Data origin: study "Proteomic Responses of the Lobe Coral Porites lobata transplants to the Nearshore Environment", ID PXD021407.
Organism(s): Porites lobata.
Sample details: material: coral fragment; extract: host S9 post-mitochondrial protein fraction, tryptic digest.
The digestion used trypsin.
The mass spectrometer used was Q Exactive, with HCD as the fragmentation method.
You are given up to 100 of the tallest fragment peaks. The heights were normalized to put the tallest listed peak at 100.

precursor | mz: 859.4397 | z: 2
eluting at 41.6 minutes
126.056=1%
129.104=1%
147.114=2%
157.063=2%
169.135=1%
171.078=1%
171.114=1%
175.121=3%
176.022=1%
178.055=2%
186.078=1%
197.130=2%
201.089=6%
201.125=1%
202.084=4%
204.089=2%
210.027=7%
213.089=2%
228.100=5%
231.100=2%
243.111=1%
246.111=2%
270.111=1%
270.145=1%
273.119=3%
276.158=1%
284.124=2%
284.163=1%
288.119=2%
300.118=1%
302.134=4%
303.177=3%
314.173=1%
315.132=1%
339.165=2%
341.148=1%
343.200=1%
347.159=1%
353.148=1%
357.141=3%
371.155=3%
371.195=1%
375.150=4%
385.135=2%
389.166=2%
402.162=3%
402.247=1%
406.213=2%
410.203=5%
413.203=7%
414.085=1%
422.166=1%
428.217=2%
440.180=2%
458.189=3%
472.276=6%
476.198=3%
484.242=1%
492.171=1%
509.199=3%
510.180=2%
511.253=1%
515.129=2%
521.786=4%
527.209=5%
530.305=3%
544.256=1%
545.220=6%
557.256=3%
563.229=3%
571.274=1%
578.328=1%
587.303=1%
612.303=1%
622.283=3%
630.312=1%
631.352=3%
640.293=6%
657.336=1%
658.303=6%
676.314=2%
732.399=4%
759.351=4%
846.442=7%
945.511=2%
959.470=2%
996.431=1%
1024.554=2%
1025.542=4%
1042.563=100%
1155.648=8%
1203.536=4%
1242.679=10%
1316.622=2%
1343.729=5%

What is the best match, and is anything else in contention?
SSAETSLPVNTTGAVQR (confidence 0.99)

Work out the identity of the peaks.
b2-H2O+ = 157.063, internal-PV-CO = 169.135, internal-AV = 171.114, y1+ = 175.121, internal-PV = 197.130, internal-AE = 201.089, internal-SL = 201.125, internal-ET-H2O = 213.089, b3-H2O+ = 228.100, internal-ET = 231.100, b3+ = 246.111, internal-AET-H2O = 284.124, internal-SAE = 288.119, internal-AET = 302.134, y2+ = 303.177, a4+ = 347.159, b4-H2O+ = 357.141, b4+ = 375.150, internal-SAET = 389.166, y3+ = 402.247, b5-H2O+ = 458.189, b5+ = 476.198, y10++ = 521.786, y5+ = 530.305, b6-H2O+ = 545.220, b6+ = 563.229, y11++ = 578.328, y6+ = 631.352, b7-H2O+ = 658.303, b7+ = 676.314, y7+ = 732.399, y8+ = 846.442, y9+ = 945.511, y10-H2O+ = 1024.554, y10-NH3+ = 1025.542, y10+ = 1042.563, y11+ = 1155.648, y12+ = 1242.679, b14+ = 1316.622, y13+ = 1343.729

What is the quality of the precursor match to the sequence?
The calculated m/z comes out at 859.4394, for an error of +0.4 ppm.

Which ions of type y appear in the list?
y1, y2, y3, y5, y6, y7, y8, y9, y10, y11, y12 and y13.

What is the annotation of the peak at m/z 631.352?
The ion y6+ gives the peak at m/z 631.352; it corresponds to the last 6 residues (TGAVQR), charge 1+.